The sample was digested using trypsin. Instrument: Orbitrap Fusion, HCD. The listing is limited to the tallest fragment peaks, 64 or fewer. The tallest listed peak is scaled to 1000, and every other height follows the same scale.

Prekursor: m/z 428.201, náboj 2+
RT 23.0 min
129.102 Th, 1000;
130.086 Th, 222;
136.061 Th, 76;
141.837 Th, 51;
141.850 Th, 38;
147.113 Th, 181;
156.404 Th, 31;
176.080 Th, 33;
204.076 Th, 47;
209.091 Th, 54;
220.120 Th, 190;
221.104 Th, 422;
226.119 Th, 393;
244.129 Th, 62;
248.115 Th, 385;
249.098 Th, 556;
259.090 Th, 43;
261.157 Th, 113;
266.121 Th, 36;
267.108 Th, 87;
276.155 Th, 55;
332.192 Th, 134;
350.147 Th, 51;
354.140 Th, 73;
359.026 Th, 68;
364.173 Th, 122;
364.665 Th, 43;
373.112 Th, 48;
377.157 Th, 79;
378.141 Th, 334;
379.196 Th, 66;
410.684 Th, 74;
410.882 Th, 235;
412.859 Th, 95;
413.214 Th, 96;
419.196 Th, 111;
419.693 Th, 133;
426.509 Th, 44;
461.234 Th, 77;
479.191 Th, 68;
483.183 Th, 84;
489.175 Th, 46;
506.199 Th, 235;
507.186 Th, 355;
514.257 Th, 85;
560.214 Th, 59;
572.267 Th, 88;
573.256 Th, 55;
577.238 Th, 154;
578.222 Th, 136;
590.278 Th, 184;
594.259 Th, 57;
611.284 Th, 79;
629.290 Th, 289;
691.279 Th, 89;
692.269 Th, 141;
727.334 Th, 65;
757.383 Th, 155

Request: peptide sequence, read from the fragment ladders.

Precursor at m/z 428.201 and 2+, hence neutral mass 854.387 Da.

y series, C-terminal end first, starting from the mass of water plus a proton (19.018):
y1 147.113: +128.095 = K
y2 261.157: +114.044 = N
y3 332.192: +71.035 = A
y4 461.234: +129.042 = E
y5 590.278: +129.044 = E
y6 727.334: +137.056 = H
Gap between the last y ion and the whole peptide (MH+): 128.06 = Q

The matched peptide reads QHEEANK and has a calculated mass of 854.388 Da.

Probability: 99%
Assignments: 129.10 is y1-H2O | 249.10 is b2-NH3 | 248.12 is b2-H2O | 507.19 is b4-NH3 | 378.14 is b3-NH3 | 506.20 is b4-H2O | 130.09 is y1-NH3 | 590.28 is y5 | 147.11 is y1 | 577.24 is b5-H2O | 692.27 is b6-NH3 | 578.22 is b5-NH3 | 332.19 is y3 | 419.69 is prec-NH3++ | 364.17 is y6++ | 261.16 is y2 | 419.20 is prec-H2O++ | 691.28 is b6-H2O | 572.27 is y5-H2O | 267.11 is int(HE) | 377.16 is b3-H2O | 461.23 is y4 | 727.33 is y6 | 244.13 is y2-NH3 | 573.26 is y5-NH3 | 259.09 is int(EE) | 266.12 is b2